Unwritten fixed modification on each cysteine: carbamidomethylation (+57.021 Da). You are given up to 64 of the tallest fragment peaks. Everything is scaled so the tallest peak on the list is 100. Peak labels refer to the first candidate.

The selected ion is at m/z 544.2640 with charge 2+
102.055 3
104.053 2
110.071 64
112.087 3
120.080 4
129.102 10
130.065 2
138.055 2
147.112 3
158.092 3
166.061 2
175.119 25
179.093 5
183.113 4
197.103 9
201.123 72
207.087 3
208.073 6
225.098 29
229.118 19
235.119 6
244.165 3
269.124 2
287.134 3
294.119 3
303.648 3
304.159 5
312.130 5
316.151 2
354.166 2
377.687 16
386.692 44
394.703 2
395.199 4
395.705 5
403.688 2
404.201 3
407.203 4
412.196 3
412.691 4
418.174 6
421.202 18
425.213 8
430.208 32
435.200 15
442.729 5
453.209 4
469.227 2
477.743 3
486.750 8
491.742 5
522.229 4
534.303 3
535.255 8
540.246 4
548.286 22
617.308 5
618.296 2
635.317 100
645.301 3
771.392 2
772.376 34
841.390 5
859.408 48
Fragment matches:
y1 +R	175.119
y2 +E	304.159
y3 +M	435.200
y4 +I	548.286
y5 +S	635.317
y6 +H	772.376
y6^2	386.692
y7 +S	859.408
y7^2	430.208
y8^2 +L	486.750
b2 +DL	229.118
b3 +S	316.151
b4 +H	453.209
b5 +S	540.246
y1-NH3	158.092
y2-NH3	287.134
y3-NH3	418.174
y5-H2O	617.308
y5-NH3	618.296
y6-H2O^2	377.687
y7-H2O	841.390
y7-H2O^2	421.202
y8-H2O^2	477.743
b5-H2O	522.229
a2	201.123
a4	425.213
precursor-H2O^2	535.255
internal SH-CO	197.103
internal SH-H2O	207.087
internal SH	225.098
internal SHS-H2O	294.119
internal SHS	312.130
Imm-E	102.055
Imm-M	104.053
Imm-H	110.071
Imm-R-NH3	112.087
Peptide matches:
#1 DLSHSIMER, 99%
Molecular formula: C44H74N14O16S | Theoretical neutral mass: 1086.5128 Da | Intensity explained: 86% | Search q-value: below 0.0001 | Neutral mass: 1086.513 Da | Order not shown by the fragments: none

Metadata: Protease: trypsin. Acquired on Orbitrap Exploris 480.